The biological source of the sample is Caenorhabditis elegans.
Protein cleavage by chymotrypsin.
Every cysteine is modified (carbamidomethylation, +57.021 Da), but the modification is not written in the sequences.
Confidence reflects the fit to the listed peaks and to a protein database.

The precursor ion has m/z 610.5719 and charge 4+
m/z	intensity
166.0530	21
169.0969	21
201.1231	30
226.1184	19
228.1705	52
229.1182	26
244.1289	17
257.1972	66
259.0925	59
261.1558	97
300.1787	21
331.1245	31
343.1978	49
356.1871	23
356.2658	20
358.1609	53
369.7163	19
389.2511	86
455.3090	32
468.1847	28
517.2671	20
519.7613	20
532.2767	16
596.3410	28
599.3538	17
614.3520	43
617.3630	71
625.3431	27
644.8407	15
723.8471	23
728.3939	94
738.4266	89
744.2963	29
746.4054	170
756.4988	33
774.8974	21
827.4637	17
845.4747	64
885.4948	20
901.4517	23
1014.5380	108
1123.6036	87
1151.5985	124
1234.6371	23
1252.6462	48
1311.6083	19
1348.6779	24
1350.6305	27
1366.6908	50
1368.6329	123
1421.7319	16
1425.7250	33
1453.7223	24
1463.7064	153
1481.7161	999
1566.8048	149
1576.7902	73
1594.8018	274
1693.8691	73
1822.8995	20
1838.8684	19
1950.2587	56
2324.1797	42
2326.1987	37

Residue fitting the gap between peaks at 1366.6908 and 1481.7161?
Peak-to-peak difference 115.0253; matches aspartate (D), residue mass 115.0269.

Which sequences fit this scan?
IGKRPADFEHTNDLVEEVKKN (very strong, 99%)

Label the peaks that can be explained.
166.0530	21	none
169.0969	21	int. PA
201.1231	30	int. DL-CO
226.1184	19	none
228.1705	52	int. VK
229.1182	26	int. DL
244.1289	17	y2-NH3
257.1972	66	int. KK
259.0925	59	int. EE
261.1558	97	y2
300.1787	21	y5-H2O^2
331.1245	31	int. TND
343.1978	49	none
356.1871	23	none
356.2658	20	int. VKK
358.1609	53	int. VEE
369.7163	19	b7^2
389.2511	86	y3
455.3090	32	b4
468.1847	28	int. HTND
517.2671	20	none
519.7613	20	none
532.2767	16	b14^3
596.3410	28	none
599.3538	17	y5-H2O
614.3520	43	none
617.3630	71	y5
625.3431	27	none
644.8407	15	y11^2
723.8471	23	none
728.3939	94	y6-H2O
738.4266	89	b7
744.2963	29	none
746.4054	170	y6
756.4988	33	none
774.8974	21	none
827.4637	17	y7-H2O
845.4747	64	y7
885.4948	20	b8
901.4517	23	none
1014.5380	108	b9
1123.6036	87	a10
1151.5985	124	b10
1234.6371	23	b11-H2O
1252.6462	48	b11
1311.6083	19	none
1348.6779	24	b12-H2O
1350.6305	27	none
1366.6908	50	b12
1368.6329	123	none
1421.7319	16	none
1425.7250	33	y12
1453.7223	24	a13
1463.7064	153	b13-H2O
1481.7161	999	b13
1566.8048	149	a14
1576.7902	73	b14-H2O
1594.8018	274	b14
1693.8691	73	b15
1822.8995	20	b16
1838.8684	19	none
1950.2587	56	none
2324.1797	42	none
2326.1987	37	y20

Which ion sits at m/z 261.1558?
m/z 261.1558 is assigned as y2, that is, the last 2 residues (KN), charge 1+.